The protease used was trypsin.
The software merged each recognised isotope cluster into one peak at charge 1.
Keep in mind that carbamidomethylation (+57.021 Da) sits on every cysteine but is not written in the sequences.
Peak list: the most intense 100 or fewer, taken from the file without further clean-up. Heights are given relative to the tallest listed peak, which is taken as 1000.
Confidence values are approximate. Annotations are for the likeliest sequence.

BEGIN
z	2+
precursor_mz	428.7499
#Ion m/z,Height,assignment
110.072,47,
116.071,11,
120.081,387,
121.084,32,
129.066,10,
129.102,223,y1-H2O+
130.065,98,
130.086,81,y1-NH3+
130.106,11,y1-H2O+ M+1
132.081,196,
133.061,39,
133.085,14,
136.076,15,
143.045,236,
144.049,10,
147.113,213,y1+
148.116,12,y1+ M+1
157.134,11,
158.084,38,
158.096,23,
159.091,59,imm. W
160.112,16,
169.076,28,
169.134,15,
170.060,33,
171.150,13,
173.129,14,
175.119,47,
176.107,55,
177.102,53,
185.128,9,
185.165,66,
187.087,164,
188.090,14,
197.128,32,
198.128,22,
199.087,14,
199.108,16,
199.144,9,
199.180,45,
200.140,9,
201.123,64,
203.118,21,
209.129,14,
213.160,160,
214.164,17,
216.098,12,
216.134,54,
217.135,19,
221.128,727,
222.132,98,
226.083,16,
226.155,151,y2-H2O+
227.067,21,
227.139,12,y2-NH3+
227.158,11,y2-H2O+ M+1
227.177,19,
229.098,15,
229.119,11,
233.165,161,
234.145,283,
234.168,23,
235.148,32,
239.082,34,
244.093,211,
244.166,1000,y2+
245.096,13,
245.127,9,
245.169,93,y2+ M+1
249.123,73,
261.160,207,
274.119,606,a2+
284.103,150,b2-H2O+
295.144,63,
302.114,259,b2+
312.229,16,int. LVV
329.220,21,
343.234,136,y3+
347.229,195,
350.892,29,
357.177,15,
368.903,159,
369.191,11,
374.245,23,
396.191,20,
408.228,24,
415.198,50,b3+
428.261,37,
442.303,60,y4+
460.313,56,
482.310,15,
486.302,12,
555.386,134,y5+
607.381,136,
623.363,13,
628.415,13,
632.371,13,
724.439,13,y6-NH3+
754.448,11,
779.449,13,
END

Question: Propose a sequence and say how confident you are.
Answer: DWLVVPK
Assignment confidence: 98%

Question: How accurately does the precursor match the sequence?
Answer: Theory gives m/z 428.7500; the error is then -0.2 ppm.

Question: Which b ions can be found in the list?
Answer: b2 and b3.

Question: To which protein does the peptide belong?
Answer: Cyclic GMP-AMP synthase-like receptor (LOC118261912, A0A2H1W736, Spodoptera frugiperda), residues 222 to 228; the same sequence is also encoded elsewhere (other genes: 1).

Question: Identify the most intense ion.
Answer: m/z 244.166 is labelled y2+, which refers to the last 2 residues (PK), charge 1+.